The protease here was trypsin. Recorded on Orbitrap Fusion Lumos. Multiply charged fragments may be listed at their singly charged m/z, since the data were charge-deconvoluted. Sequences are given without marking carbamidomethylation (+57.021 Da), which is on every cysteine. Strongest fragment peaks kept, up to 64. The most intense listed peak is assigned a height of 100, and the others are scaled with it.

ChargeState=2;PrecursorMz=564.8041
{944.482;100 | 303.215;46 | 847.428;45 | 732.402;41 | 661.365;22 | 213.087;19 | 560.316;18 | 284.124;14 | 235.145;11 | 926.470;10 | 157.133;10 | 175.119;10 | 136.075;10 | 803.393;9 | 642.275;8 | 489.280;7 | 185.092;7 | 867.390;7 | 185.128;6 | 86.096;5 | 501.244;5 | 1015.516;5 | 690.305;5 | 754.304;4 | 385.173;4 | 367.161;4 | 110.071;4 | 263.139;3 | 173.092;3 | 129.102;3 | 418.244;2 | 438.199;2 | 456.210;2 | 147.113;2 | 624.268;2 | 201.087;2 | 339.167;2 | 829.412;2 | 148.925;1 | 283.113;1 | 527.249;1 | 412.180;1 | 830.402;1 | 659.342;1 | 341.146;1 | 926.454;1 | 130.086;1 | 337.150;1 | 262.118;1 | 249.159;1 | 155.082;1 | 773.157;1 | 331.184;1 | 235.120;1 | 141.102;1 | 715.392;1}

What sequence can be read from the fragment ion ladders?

The uncharged mass of the precursor at m/z 564.8041 (2+) is 1127.594 Da.

Starting from water plus a proton (19.018), the y series reads from the C-terminus:
y1 175.119: +156.101 = R
y2 303.215: +128.096 = K
y3 418.244: +115.029 = D
y4 489.280: +71.036 = A
y5 560.316: +71.036 = A
y6 661.365: +101.049 = T
y7 732.402: +71.037 = A
y8 847.428: +115.026 = D
y9 944.482: +97.054 = P
y10 1015.516: +71.034 = A
Between the last y ion and the whole peptide (MH+): 113.08 = L/I

LAPDATAADKR matches; calculated mass 1127.593 Da. Telling L from I takes more than these masses.

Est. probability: 99%
Marked peaks: 86.096: L/I immonium, 155.082: int AT-H2O, 157.133: a_2, 173.092: int AT, 175.119: y_1, 185.092: int PD-CO, 185.128: b_2, 213.087: int PD, 284.124: int APD, 303.215: y_2, 331.184: y_6²⁺, 385.173: int PDAT, 418.244: y_3, 456.210: int PDATA, 489.280: y_4, 527.249: int PDATAA, 560.316: y_5, 661.365: y_6, 732.402: y_7, 829.412: y_8-H2O, 830.402: y_8-NH3, 847.428: y_8, 926.470: y_9-H2O, 944.482: y_9, 1015.516: y_10